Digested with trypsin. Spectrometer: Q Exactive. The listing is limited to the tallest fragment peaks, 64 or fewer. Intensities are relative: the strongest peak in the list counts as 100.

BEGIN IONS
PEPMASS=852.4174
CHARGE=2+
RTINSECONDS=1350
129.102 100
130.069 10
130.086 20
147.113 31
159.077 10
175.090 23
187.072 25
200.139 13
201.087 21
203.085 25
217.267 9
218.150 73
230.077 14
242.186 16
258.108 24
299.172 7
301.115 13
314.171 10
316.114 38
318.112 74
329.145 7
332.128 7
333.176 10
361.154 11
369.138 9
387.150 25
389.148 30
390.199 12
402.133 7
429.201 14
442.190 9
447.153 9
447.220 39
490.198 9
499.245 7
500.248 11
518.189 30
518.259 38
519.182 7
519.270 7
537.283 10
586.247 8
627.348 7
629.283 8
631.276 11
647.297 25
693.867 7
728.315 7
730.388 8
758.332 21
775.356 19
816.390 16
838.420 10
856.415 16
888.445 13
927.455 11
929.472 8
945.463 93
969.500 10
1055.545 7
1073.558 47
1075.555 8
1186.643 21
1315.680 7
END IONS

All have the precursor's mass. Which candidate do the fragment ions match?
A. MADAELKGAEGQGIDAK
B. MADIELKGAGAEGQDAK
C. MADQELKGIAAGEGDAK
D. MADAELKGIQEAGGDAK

D (MADAELKGIQEAGGDAK).

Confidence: 99%
Marked peaks: 129.10 y1-H2O; 945.46 y10; 318.11 b3; 218.15 y2; 1073.56 y11; 447.22 y5; 518.26 y6; 316.11 int DAE; 147.11 y1; 389.15 b4; 518.19 b5; 647.30 y7; 187.07 int AD; 203.09 b2; 387.15 int ADAE; 258.11 int QE; 175.09 a2; 201.09 int AE; 758.33 y8-NH3; 1186.64 y12; 130.09 y1-NH3; 775.36 y8; 816.39 b8; 242.19 int LK; 230.08 int GGD; 888.45 y9; 301.12 int AGGD; 200.14 y2-H2O; 390.20 y4; 361.15 a4; 500.25 y6-H2O; 631.28 b6; 927.46 y10-H2O; 159.08 int AD-CO; 314.17 int AEL; 333.18 y3; 537.28 y11 2+; 490.20 a5; 929.47 b9; 629.28 y7-H2O; 1315.68 y13; 299.17 int GIQ; 329.15 int QEA; 693.87 y14 2+; 1055.55 y11-H2O